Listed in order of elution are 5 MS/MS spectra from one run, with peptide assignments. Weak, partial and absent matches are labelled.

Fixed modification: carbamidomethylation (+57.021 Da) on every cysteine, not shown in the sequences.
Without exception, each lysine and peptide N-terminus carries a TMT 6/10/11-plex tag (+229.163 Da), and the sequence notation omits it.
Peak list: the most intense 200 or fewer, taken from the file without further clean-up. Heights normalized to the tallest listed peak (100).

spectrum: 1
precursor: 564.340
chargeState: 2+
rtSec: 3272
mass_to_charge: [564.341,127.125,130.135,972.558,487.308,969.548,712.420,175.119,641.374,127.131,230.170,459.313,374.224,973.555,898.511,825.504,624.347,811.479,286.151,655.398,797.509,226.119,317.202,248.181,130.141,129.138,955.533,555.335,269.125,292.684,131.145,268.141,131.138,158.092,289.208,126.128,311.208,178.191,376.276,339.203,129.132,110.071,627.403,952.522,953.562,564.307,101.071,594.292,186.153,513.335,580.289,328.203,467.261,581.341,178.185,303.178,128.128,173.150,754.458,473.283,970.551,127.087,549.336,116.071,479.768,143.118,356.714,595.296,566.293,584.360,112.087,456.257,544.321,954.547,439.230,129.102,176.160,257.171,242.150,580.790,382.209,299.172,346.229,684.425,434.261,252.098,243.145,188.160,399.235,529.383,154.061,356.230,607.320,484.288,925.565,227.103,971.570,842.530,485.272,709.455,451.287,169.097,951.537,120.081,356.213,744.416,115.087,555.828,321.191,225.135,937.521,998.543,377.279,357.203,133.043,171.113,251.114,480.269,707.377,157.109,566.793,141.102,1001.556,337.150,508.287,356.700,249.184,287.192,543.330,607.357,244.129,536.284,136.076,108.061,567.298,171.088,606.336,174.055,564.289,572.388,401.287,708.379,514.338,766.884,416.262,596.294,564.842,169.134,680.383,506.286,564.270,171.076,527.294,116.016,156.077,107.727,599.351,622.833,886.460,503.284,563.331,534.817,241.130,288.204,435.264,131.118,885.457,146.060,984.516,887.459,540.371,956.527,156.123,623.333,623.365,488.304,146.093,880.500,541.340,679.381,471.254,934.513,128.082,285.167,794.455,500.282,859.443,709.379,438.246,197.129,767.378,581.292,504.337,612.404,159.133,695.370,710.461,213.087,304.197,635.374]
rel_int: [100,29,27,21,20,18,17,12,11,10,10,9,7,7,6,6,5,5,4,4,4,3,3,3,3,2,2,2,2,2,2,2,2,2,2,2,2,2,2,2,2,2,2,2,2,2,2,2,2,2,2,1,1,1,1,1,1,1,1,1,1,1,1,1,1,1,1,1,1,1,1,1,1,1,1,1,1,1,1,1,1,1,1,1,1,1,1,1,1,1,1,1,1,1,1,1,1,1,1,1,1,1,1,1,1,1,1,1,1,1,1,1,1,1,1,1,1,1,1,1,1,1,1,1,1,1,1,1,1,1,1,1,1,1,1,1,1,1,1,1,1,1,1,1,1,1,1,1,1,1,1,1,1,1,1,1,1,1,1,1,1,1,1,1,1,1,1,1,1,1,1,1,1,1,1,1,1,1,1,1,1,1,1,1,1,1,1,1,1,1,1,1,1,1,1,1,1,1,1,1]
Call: SGLPAGLQR (almost certain, 99%)
Elemental formula: C46[13C]4H87N14[15N]O14 | Bonds covered: 8 of 8 | Observed mass: 1126.665 Da
Fragment matches:
imm Q 101.071
imm R-NH3 112.087
tag reporter 126.128
tag reporter 127.125
tag reporter 127.131
tag reporter 128.128
tag reporter 129.132
tag reporter 129.138
tag reporter 130.135
tag reporter 130.141
tag reporter 131.138
tag reporter 131.145
int. PA-CO 141.102
int. GL-CO 143.118
y1-H2O 157.109
y1-NH3 158.092
int. PA 169.097
int. GL 171.113
y1 175.119
int. PAG 226.119
whole tag 230.170
int. LQ 242.150
y2-H2O 285.167
y2-NH3 286.151
a1 289.208
int. GLQ 299.172
y2 303.178
b1 317.202
y6²⁺ 321.191
int. GLPA 339.203
a2 346.229
b2-H2O 356.213
b2 374.224
y3-NH3 399.235
y3 416.262
y4-NH3 456.257
a3 459.313
int. PAGLQ 467.261
y4 473.283
b3 487.308
y5-NH3 527.294
y5 544.321
precursor-H2O²⁺ 555.335
precursor-NH3²⁺ 555.828
precursor²⁺ 564.341
precursor²⁺ iso1 564.842
b4 584.360
y6-NH3 624.347
a5 627.403
y6 641.374
b5 655.398
a6 684.425
b6 712.420
y7 754.458
y8-NH3 794.455
a7 797.509
y8 811.479
b7 825.504
a8 925.565
b8 953.562

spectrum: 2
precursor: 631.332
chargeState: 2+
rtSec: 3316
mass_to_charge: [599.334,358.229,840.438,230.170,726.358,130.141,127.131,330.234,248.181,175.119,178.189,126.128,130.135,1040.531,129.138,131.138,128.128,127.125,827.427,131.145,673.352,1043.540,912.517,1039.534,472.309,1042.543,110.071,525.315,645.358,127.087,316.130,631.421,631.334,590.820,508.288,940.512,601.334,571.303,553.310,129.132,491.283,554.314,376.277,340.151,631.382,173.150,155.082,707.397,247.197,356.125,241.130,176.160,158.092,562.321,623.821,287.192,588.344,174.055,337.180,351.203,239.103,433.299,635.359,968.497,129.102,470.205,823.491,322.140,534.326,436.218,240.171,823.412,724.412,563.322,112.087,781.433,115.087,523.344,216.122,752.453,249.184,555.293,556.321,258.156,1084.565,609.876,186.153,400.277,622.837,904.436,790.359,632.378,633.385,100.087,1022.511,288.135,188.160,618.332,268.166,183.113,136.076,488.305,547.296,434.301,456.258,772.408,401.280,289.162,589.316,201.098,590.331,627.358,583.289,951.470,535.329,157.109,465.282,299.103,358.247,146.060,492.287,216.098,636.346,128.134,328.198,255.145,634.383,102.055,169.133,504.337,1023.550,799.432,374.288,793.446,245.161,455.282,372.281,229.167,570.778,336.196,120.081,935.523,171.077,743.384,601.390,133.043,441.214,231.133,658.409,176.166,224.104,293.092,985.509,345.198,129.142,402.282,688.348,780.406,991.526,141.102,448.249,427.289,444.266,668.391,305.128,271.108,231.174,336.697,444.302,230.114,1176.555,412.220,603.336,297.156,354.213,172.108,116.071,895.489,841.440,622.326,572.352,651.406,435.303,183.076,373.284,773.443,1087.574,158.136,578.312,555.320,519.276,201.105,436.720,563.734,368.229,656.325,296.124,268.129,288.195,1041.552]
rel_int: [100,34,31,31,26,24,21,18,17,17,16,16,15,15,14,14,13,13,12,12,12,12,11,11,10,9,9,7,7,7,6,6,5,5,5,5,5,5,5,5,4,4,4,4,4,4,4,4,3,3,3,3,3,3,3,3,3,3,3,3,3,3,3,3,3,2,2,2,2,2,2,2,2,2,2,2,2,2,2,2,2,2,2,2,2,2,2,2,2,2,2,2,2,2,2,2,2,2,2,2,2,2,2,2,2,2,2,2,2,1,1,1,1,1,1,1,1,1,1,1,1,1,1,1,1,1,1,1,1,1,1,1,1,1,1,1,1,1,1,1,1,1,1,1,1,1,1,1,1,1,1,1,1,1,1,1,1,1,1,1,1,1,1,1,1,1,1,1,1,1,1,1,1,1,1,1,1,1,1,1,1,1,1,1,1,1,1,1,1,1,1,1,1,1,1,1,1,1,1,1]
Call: QPW[Dioxidation]PGIM[Oxidation]R (highly likely, 90%)
Elemental formula: C53[13C]4H89N14[15N]O15S | Bonds covered: 6 of 7 | Observed mass: 1260.649 Da
Fragment matches:
imm R-NH3 112.087
tag reporter 126.128
tag reporter 127.125
tag reporter 127.131
tag reporter 128.128
tag reporter 128.134
tag reporter 129.132
tag reporter 129.138
tag reporter 129.142
tag reporter 130.135
tag reporter 130.141
tag reporter 131.138
tag reporter 131.145
y1-H2O 157.109
y1-NH3 158.092
y1 175.119
whole tag 230.170
whole tag iso1 231.174
y2-CH4SO 258.156
y2-NH3 305.128
a1 330.234
b1 358.229
a2 427.289
b2 455.282
y5-CH4SO 525.315
y5 589.316
precursor-CH4SO²⁺ 599.334
precursor-H2O²⁺ 622.326
precursor²⁺ 631.334
a3 645.358
b3-NH3 656.325
b3 673.352
y6-CH4SO 743.384
y6-NH3 790.359
a5 799.432
b5 827.427
y7-CH4SO 840.438
y7-CH4SO iso1 841.440
y7 904.436
a6 912.517
b6 940.512
b7-CH4SO 1023.550

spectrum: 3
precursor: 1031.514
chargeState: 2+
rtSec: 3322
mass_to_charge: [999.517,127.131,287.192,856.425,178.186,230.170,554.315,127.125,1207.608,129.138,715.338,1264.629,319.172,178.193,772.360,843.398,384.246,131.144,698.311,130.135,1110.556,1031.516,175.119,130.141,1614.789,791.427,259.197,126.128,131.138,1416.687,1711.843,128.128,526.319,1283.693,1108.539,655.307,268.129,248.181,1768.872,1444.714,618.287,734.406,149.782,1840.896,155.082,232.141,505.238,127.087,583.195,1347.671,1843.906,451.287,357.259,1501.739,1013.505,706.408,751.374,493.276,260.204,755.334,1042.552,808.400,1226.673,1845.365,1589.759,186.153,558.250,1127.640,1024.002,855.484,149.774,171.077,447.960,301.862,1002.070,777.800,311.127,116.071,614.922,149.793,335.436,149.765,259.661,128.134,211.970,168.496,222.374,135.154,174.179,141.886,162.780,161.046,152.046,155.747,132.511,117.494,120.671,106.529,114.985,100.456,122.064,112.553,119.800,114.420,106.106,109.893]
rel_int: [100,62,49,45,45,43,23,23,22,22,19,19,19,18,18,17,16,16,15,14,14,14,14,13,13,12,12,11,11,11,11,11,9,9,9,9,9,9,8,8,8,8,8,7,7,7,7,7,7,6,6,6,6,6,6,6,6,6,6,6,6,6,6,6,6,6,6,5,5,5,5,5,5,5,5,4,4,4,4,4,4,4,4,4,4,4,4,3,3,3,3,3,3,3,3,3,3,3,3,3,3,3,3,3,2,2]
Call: GPP[Oxidation]GPM[Oxidation]GPPGLAGPP[Oxidation]GESGR (more likely than not, 65%) / GPP[Oxidation]GP[Oxidation]MGPPGLAGPP[Oxidation]GESGR (less likely, 5%)
The peaks do not settle the modification site.
Observed mass: 2061.013 Da
Fragment matches, assuming the first:
tag reporter 126.128
tag reporter 127.125
tag reporter 127.131
tag reporter 128.128
tag reporter 128.134
tag reporter 129.138
tag reporter 130.135
tag reporter 130.141
tag reporter 131.138
tag reporter 131.144
y1 175.119
whole tag 230.170
y2 232.141
a1 259.197
int. PP[Oxidation]G 268.129
b1 287.192
y3 319.172
b2 384.246
int. PPGLAG 493.276
y5 505.238
a4 526.319
b4 554.315
y6 618.287
y7-NH3 698.311
y7 715.338
b6-CH4SO 734.406
y8-NH3 755.334
y8 772.360
b7-CH4SO 791.427
y9 843.398
precursor-CH4SO²⁺ 999.517
y11 1013.505
precursor²⁺ 1031.516
b10-CH4SO 1042.552
y12 1110.556
y13 1207.608
b12-CH4SO 1226.673
y14 1264.629
b13-CH4SO 1283.693
y15-CH4SO 1347.671
y16-CH4SO 1444.714
y17-CH4SO 1501.739
y18-CH4SO 1614.789
y19-CH4SO 1711.843

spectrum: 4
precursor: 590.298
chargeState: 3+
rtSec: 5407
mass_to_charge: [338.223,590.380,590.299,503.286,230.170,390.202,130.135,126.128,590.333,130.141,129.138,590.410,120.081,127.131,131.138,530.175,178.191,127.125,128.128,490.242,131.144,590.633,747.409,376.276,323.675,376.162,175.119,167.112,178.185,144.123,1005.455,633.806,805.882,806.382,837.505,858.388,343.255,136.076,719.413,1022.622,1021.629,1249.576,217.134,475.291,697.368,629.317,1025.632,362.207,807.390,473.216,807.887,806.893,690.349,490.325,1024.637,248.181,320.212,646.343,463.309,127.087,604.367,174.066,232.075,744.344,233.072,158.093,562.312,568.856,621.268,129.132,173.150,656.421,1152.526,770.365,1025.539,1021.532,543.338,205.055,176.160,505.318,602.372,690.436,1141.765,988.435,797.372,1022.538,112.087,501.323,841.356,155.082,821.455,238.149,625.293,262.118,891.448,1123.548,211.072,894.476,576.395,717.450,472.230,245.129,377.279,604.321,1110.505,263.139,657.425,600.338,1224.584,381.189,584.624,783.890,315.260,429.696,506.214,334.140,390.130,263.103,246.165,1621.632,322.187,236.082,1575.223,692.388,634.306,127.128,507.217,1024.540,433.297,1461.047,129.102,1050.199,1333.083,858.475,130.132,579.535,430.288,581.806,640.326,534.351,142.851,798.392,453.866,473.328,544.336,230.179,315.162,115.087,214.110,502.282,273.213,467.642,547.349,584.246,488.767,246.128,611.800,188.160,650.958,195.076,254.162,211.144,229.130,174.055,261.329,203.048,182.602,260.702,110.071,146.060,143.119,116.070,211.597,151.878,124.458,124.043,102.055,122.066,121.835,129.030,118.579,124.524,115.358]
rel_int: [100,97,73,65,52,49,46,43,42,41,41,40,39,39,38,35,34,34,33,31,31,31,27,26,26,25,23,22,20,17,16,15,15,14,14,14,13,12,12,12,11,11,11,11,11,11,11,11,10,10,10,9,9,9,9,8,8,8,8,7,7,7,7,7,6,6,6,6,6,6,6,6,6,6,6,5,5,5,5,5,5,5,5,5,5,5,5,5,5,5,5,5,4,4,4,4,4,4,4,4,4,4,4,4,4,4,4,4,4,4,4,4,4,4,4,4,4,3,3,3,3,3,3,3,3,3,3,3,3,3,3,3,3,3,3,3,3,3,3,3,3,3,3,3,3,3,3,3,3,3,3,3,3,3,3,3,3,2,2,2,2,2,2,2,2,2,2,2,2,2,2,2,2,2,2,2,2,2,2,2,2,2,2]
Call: CLPFFNDRPW[Dioxidation]R (highly likely, 90%)
Elemental formula: C78[13C]4H118N21[15N]O20S | Bonds covered: 9 of 10 | Observed mass: 1767.872 Da
Fragment matches:
imm R-NH3 112.087
imm F 120.081
tag reporter 126.128
tag reporter 127.125
tag reporter 127.128
tag reporter 127.131
tag reporter 128.128
tag reporter 129.132
tag reporter 129.138
tag reporter 130.132
tag reporter 130.135
tag reporter 130.141
tag reporter 131.138
tag reporter 131.144
y1-NH3 158.093
y1 175.119
whole tag 230.170
y4-NH3²⁺ 315.162
y4²⁺ 323.675
a1 362.207
y2-NH3 376.162
y5²⁺ 381.189
b1 390.202
y6-NH3²⁺ 429.696
y3-H2O 472.230
y3-NH3 473.216
a2 475.291
y3 490.242
b2 503.286
precursor-NH3³⁺ 584.624
precursor³⁺ 590.299
b3 600.338
int. PFFND 621.268
y9-NH3²⁺ 625.293
y4-NH3 629.317
y9²⁺ 633.806
y9²⁺ iso1 634.306
b8²⁺ 640.326
y4 646.343
y10²⁺ 690.349
a4 719.413
y5-NH3 744.344
b4 747.409
y6-NH3 858.388
b5 894.476
y7-NH3 1005.455
b7 1123.548
y8-NH3 1152.526
y9-NH3 1249.576

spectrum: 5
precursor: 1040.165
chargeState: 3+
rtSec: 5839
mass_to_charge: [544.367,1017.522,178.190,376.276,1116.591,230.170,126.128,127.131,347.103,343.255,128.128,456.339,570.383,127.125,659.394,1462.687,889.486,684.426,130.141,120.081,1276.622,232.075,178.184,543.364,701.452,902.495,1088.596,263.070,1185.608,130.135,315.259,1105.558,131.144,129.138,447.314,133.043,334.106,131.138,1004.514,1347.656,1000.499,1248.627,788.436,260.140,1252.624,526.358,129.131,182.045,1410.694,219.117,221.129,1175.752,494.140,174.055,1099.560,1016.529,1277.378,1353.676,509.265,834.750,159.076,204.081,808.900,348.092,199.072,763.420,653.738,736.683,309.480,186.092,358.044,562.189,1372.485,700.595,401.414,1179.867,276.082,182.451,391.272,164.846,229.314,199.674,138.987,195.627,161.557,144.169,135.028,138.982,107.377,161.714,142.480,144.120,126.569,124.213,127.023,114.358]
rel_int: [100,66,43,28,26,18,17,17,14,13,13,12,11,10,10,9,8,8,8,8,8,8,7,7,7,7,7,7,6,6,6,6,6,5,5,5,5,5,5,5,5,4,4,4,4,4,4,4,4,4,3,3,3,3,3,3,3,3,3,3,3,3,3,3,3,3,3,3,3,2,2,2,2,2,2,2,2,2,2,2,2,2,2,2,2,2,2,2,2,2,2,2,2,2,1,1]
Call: LLNNW[Dioxidation]DVCADM[Oxidation]VGTFTDTEDPAK (highly likely, 90%)
Elemental formula: C128[13C]8H210N30[15N]2O47S2 | Bonds covered: 21 of 22 | Observed mass: 3117.473 Da
Fragment matches:
imm F 120.081
tag reporter 126.128
tag reporter 127.125
tag reporter 127.131
tag reporter 128.128
tag reporter 129.131
tag reporter 129.138
tag reporter 130.135
tag reporter 130.141
tag reporter 131.138
tag reporter 131.144
imm C(cam) 133.043
int. GT 159.076
int. CA-CO 204.081
whole tag 230.170
int. CA 232.075
int. DM[Oxidation] 263.070
a1 315.259
int. W[Dioxidation]D 334.106
b1 343.255
int. CAD 347.103
y1 376.276
y2 447.314
b2 456.339
int. CADM[Oxidation] 494.140
y3-H2O 526.358
y3 544.367
int. NNW[Dioxidation]D 562.189
b3 570.383
y4 659.394
b4 684.426
y5 788.436
y6 889.486
b5 902.495
b6-NH3 1000.499
y7 1004.514
b6 1017.522
a7 1088.596
b7-NH3 1099.560
y8 1105.558
b7 1116.591
a8 1248.627
y9 1252.624
b8 1276.622
b9 1347.656
y10 1353.676
y11 1410.694
b10 1462.687

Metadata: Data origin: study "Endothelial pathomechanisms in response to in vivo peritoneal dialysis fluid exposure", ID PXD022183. The biological source of the sample is Homo sapiens. enzyme=trypsin. Fragmentation was carried out by HCD, with Q Exactive as the instrument.